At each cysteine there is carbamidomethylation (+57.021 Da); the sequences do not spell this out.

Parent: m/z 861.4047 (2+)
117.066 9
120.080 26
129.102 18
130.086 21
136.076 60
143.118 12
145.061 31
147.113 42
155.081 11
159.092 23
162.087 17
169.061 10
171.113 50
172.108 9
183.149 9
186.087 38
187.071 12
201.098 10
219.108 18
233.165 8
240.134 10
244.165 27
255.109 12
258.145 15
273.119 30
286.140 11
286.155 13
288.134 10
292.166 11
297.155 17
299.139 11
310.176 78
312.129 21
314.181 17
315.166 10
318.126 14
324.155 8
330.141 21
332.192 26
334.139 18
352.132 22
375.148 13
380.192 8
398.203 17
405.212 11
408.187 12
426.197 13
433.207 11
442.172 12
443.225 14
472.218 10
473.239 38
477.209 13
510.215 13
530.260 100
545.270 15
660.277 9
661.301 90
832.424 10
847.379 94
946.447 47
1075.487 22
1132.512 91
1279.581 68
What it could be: {"LGSGQFGEVWMGYYK": "confident, 99%"}
Formula: C81H112N18O22S
Monoisotopic mass: 1720.7919 Da
Protein match: Tyrosine-protein kinase Blk (BLK, P51451)
Protein positions: 247-261
Species: Homo sapiens
Stretches of unproven order: L1-G2
Interpreted peaks: 117.07 int. GS-CO; 120.08 immonium F; 129.10 y(1)-H2O; 130.09 y(1)-NH3; 136.08 immonium Y; 143.12 a(2); 145.06 int. GS; 147.11 y(1); 159.09 immonium W; 169.06 int. GE-H2O; 171.11 b(2); 186.09 int. GQ; 187.07 int. GE; 240.13 b(3)-H2O; 255.11 int. SGQ-H2O; 258.15 b(3); 273.12 int. SGQ; 286.14 int. GEV; 286.16 int. VW; 292.17 y(2)-H2O; 297.16 b(4)-H2O; 310.18 y(2); 315.17 b(4); 318.13 int. WM; 330.14 int. GSGQ; 334.14 int. FGE; 352.13 int. MGY; 375.15 int. WMG; 426.20 b(5)-NH3; 433.21 int. FGEV; 443.23 b(5); 472.22 int. GEVW; 473.24 y(3); 530.26 y(4); 661.30 y(5); 847.38 y(6); 946.45 y(7); 1075.49 y(8); 1132.51 y(9); 1279.58 y(10)

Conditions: Sample species: Homo sapiens. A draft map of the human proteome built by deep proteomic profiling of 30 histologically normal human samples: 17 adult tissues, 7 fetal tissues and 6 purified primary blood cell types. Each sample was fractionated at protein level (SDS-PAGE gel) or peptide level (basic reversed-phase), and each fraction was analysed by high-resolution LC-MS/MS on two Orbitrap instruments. Sample conditions: clinical group: histologically normal; time: adult; material: B cells; extract: basic reversed-phase peptide fractionation; method: basic reversed-phase fractionation, LTQ Orbitrap Elite; fraction: 01. Enzyme used for proteolysis: trypsin. Fragmentation method: HCD.